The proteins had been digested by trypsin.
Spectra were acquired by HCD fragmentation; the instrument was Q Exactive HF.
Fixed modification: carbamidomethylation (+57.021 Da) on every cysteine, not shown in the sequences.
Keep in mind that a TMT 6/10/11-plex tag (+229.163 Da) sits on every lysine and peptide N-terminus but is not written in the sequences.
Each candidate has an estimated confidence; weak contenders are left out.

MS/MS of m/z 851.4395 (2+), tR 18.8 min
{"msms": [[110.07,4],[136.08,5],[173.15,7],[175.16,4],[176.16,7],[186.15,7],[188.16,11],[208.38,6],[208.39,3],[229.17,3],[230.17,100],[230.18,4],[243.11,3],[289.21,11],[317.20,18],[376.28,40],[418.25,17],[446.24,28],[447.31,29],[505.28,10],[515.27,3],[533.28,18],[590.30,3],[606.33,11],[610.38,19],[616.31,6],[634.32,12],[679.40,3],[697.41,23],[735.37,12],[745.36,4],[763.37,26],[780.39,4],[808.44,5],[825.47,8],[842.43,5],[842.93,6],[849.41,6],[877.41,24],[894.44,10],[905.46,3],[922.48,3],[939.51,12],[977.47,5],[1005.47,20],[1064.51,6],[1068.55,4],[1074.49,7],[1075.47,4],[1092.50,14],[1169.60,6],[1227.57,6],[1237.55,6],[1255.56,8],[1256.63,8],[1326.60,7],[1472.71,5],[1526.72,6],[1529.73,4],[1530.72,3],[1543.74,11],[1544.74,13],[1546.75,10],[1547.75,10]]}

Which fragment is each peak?
376.28 is y(1), 447.31 is y(2), 610.38 is y(3), 697.41 is y(4), 825.47 is y(5), 939.51 is y(6), 1068.55 is y(7), 1169.60 is y(8), 1256.63 is y(9), 317.20 is b(1), 446.24 is b(2), 533.28 is b(3), 634.32 is b(4), 763.37 is b(5), 877.41 is b(6), 1005.47 is b(7), 1092.50 is b(8), 1255.56 is b(9), 1326.60 is b(10), 679.40 is y(4)-H2O, 808.44 is y(5)-NH3, 922.48 is y(6)-NH3, 515.27 is b(3)-H2O, 616.31 is b(4)-H2O, 745.36 is b(5)-H2O, 1074.49 is b(8)-H2O, 1075.47 is b(8)-NH3, 1237.55 is b(9)-H2O, 289.21 is a(1), 418.25 is a(2), 505.28 is a(3), 606.33 is a(4), 735.37 is a(5), 849.41 is a(6), 977.47 is a(7), 1064.51 is a(8), 1227.57 is a(9), 842.43 is prec-H2O++, 842.93 is prec-NH3++, 243.11 is int(NQ), 136.08 is imm. Y, 230.17 is tag ion

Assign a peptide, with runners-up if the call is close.
SESTENQSYAK (almost certain, 99%)

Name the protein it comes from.
Erbin (ERBIN, Q96RT1), residues 1013 to 1023.

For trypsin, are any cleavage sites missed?
Missed cleavages: none.